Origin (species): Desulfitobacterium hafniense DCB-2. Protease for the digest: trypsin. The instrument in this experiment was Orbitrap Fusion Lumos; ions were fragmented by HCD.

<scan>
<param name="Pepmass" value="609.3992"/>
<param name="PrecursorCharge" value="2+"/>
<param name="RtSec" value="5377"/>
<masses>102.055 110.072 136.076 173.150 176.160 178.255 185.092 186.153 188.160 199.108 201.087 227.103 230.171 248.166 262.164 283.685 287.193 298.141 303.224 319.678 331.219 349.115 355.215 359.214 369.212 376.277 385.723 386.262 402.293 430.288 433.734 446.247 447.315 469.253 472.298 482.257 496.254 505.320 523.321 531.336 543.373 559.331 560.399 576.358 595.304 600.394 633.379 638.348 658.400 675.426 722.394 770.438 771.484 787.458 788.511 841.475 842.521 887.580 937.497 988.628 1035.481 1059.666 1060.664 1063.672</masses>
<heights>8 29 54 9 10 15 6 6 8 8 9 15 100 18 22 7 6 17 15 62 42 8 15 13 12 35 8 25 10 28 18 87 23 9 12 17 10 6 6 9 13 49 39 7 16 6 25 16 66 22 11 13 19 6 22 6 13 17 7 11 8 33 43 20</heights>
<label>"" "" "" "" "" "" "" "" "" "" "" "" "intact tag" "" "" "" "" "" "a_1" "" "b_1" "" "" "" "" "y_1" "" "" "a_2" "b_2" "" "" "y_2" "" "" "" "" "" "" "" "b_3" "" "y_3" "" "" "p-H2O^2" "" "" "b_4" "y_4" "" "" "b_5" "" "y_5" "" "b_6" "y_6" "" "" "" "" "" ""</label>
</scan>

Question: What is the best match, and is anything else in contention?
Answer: [TMT6plex]-TVLDLAK[TMT6plex]
Match confidence: 0.99

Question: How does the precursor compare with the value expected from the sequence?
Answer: Theory gives m/z 609.3971; the error is then +3.4 ppm.

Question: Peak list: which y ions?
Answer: y1, y2, y3, y4, y5 and y6.

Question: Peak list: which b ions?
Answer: b1, b2, b3, b4, b5 and b6.